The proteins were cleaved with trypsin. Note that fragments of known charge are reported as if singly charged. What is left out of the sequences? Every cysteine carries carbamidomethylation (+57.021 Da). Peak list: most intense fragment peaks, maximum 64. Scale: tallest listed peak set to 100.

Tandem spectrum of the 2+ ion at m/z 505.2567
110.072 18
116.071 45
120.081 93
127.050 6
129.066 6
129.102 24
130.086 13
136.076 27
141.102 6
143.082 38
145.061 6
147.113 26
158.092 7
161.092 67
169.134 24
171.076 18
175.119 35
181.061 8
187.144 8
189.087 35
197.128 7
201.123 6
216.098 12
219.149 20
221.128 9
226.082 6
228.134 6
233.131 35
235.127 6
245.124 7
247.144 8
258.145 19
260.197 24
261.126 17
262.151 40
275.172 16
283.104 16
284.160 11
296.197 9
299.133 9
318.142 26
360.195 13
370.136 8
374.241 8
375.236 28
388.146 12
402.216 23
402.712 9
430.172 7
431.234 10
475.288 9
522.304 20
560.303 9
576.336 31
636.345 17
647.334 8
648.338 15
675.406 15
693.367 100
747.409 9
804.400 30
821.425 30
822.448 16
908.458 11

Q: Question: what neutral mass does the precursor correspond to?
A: Using (m/z − 1.00728) × 2, the mass is 1008.499 Da.

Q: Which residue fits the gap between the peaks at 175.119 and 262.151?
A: Subtraction gives 87.032, which matches the residue mass of serine (S) (87.032).

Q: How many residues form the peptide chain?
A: Length: 9 residues.

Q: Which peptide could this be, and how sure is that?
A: TSQGNFLSR
How sure: secure
Lower-ranked matches: none close

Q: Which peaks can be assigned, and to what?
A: 693.367 (y6) | 120.081 (imm. F) | 161.092 (a2) | 262.151 (y2) | 175.119 (y1) | 189.087 (b2) | 821.425 (y7) | 804.400 (y7-NH3) | 375.236 (y3) | 402.216 (y7-H2O 2+) | 522.304 (y4) | 171.076 (b2-H2O) | 636.345 (y5) | 216.098 (int SQ) | 908.458 (y8) | 299.133 (b3-H2O) | 158.092 (y1-NH3) | 245.124 (y2-NH3) | 201.123 (int LS)